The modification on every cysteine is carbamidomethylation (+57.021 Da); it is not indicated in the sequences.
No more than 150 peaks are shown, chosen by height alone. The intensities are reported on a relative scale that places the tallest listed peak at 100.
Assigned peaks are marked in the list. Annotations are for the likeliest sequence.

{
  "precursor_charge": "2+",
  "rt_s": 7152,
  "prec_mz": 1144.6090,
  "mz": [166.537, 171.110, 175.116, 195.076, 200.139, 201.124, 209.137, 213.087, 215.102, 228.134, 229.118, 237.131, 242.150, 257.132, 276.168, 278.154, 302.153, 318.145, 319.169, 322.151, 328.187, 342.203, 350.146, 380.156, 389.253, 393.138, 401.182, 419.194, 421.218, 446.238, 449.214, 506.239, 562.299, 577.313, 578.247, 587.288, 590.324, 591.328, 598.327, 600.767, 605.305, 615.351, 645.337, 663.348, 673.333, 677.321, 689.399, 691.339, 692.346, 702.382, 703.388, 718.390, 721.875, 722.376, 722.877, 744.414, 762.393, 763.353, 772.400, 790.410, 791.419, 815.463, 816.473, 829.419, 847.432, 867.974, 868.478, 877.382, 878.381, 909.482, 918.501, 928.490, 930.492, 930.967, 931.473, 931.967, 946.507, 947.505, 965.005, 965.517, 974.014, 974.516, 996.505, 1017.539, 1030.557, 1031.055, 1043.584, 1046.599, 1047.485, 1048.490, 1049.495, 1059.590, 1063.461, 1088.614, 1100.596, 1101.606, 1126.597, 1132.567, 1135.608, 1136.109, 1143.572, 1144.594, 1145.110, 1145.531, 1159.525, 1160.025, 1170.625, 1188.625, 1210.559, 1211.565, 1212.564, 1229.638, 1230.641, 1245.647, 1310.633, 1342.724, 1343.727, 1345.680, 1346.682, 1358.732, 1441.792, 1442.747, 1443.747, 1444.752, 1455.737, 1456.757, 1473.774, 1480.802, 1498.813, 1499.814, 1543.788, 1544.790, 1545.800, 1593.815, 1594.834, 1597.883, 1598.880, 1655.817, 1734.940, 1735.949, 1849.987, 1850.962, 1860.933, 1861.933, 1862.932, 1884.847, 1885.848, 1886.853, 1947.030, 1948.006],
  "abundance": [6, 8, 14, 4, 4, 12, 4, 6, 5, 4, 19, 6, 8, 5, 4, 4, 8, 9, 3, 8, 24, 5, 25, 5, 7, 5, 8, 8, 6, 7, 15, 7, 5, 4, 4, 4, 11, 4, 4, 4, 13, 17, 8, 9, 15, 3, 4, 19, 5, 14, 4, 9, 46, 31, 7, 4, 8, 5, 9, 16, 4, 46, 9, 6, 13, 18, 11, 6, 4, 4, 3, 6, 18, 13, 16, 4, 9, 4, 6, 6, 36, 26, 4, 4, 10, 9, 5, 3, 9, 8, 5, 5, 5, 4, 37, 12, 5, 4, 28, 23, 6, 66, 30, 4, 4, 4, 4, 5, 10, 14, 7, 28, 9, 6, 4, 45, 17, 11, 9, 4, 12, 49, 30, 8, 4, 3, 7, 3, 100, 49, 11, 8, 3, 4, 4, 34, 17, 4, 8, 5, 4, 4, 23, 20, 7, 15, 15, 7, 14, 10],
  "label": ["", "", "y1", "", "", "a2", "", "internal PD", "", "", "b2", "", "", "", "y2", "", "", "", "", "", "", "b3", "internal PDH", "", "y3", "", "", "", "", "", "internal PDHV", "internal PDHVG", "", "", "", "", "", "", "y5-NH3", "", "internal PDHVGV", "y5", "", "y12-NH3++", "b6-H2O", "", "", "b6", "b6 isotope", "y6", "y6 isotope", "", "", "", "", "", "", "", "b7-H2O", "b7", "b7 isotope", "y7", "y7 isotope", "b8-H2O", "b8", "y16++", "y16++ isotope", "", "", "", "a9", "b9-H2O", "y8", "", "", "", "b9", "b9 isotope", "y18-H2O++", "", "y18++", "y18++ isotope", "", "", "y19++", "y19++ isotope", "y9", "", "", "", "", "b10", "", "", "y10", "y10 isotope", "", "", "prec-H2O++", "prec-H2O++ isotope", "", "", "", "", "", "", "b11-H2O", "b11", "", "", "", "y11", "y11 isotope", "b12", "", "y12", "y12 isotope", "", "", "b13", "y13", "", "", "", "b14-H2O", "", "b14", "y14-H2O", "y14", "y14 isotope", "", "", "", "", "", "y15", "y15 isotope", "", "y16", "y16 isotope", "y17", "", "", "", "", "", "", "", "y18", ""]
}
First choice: EVLPDHVGVLEGIDLSPEITR (0.99)
PTMs: none | Theoretical neutral mass: 2287.2060 Da | Share of listed intensity explained: 54% | Bonds covered: 18 of 20 | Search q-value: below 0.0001 | Order not shown by the fragments: E1-V2, P17-E18

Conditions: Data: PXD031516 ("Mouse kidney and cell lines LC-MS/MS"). Sample organism: Mus musculus. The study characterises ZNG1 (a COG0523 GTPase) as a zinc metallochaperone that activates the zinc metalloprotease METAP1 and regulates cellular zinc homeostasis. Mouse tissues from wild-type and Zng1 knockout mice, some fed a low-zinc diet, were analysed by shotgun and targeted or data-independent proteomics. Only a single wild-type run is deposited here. Conditions of this sample: genotype: wild type. Proteins were subjected to digestion with trypsin. Ions fragmented via HCD.